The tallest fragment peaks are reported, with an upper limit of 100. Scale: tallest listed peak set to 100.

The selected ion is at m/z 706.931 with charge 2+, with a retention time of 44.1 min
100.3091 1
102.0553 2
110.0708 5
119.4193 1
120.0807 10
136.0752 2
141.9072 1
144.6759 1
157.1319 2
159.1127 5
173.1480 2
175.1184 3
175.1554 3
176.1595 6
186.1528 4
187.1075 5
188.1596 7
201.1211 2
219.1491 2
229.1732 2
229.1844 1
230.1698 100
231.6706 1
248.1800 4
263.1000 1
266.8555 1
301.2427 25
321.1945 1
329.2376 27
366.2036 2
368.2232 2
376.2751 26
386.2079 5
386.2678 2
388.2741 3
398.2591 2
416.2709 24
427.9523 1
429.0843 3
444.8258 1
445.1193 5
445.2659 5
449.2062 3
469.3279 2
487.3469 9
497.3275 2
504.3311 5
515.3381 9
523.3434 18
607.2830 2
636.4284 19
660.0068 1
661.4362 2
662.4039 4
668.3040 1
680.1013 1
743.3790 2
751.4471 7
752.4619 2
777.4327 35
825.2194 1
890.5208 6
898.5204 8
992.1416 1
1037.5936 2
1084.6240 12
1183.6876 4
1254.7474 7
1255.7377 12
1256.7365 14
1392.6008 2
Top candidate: (tmt)-VSVFDIFK(tmt)
ID confidence: probable, 90%
Formula: C63[13C]8H111N11[15N]2O16 | Explained intensity: 72% | Backbone bonds with an ion: 7 of 7 | Stretches of unproven order: none
Labelled peaks: Imm-F 120.0807 | int(SV-CO) 159.1127 | int(SV) 187.1075 | cleaved tag 230.1698 | int(FD) 263.1000 | a1 301.2427 | b1 329.2376 | y1 376.2751 | a2 388.2741 | b2-H2O 398.2591 | b2 416.2709 | a3 487.3469 | b3-H2O 497.3275 | b3 515.3381 | y2 523.3434 | y3 636.4284 | b4 662.4039 | y4 751.4471 | b5 777.4327 | b6 890.5208 | y5 898.5204 | b7 1037.5936 | y7 1084.6240

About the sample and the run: Proteolysis: trypsin. How were the ions fragmented? By HCD.